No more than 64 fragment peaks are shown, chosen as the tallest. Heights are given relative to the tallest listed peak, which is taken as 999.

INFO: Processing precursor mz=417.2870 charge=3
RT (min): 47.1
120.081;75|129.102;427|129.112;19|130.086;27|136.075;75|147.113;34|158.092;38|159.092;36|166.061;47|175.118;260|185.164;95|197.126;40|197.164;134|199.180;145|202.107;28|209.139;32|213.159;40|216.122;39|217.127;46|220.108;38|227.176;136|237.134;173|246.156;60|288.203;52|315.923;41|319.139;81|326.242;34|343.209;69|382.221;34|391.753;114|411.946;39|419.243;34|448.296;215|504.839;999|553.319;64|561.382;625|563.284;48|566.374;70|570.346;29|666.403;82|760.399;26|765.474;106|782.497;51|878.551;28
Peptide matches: {"KILIVIARPAR": 0.99}
Mods: none
Theoretical neutral mass: 1248.8394 Da
Mass error: -0.2 ppm
Intensity explained: 66%
Bond coverage: 8 of 10
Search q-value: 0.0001
From protein: Microtubule-associated serine/threonine-protein kinase 4 (Mast4, Q811L6)
Protein positions: 469-479
Observed mass: 1248.839 Da
Labelled peaks:
  129.112 immonium R
  158.092 y1-NH3
  175.118 y1
  185.164 IV-CO internal
  199.180 IL-CO internal
  213.159 IV internal
  227.176 IL internal
  246.156 y2
  326.242 LIV internal
  343.209 y3
  391.753 y7^2
  448.296 y8^2
  504.839 y9^2
  553.319 y5-NH3
  561.382 y10^2
  570.346 y5
  666.403 y6-NH3
  765.474 y7-NH3
  782.497 y7
  878.551 y8-NH3

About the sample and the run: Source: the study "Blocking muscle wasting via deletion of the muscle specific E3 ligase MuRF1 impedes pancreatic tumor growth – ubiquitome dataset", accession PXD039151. Source organism: Mus musculus. The study asks whether the muscle-specific E3 ubiquitin ligase MuRF1 is required for muscle wasting caused by pancreatic cancer. Wild-type and MuRF1 knockout mice received orthotopic KPC pancreatic tumor cells or saline (sham), and tibialis anterior muscles were collected over tumor progression. This dataset covers the ubiquitinome, measured on pooled muscle samples per group. Proteins were digested with trypsin. How were the spectra acquired? On Orbitrap Fusion Lumos, using HCD.